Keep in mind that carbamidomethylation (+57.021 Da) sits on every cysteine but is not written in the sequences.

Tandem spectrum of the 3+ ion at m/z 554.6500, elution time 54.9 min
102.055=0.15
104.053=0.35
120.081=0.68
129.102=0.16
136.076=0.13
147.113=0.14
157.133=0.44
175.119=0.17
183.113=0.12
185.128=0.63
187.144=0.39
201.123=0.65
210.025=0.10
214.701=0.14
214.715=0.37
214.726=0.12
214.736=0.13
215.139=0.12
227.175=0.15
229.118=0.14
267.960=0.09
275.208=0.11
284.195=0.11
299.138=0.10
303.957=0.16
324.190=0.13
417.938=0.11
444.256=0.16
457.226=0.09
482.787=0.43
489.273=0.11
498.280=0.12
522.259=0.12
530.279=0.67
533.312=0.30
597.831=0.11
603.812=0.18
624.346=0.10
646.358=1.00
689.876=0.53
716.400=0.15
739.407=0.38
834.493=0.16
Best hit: ALVSPETPPTPGALRR
Conf.: good, 90%
Formula: C73H124N22O22
Share of listed intensity explained: 41%
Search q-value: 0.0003
Protein match: Rho guanine nucleotide exchange factor 17 (Arhgef17, Q80U35)
Location: 686-701
Species: Mus musculus
Assigned peaks: immonium E (102.06); a2 (157.13); y1 (175.12); b2 (185.13); b3 (284.20); y9^2 (482.79); int PETPP (522.26); y10^2 (533.31); y11^2 (597.83); y12^2 (646.36); y13^2 (689.88); y14^2 (739.41)

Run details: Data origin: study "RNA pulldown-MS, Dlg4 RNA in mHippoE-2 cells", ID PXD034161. Sample from Mus musculus. Recorded for this sample: strain: mHippoE-2; material: hippocampal cell line lysate; extract: RNA pulldown, streptavidin-agarose, biotin elution. Proteolytic enzyme: trypsin. Acquired on Q Exactive HF.